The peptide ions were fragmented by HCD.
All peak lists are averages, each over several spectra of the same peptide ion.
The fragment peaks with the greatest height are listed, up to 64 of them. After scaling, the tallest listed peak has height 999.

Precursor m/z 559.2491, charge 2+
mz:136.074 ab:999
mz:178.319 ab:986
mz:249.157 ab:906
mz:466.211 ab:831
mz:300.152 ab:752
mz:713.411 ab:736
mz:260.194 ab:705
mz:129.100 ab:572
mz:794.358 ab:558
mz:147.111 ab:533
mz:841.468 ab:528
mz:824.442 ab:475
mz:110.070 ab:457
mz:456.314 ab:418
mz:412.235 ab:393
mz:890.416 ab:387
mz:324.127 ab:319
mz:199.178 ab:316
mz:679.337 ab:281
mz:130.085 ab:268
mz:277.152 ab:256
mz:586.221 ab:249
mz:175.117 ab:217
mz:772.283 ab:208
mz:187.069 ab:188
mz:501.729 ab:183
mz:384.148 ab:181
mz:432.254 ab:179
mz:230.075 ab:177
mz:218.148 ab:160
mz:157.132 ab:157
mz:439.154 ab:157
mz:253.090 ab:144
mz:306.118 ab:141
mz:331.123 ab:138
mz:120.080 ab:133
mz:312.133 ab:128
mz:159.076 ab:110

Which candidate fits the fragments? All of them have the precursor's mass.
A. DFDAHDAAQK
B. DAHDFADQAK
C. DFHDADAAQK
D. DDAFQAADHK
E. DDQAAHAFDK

Answer: B

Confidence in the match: 99%
Assignments: imm. H 110.070, imm. F 120.080, y1-H2O 129.100, y1-NH3 130.085, y1 147.111, a2 159.076, b2 187.069, y2 218.148, b3-H2O 306.118, b3 324.127, b4 439.154, y8^2 466.211, y9^2 501.729, b5 586.221, y6 679.337, b7 772.283, y7 794.358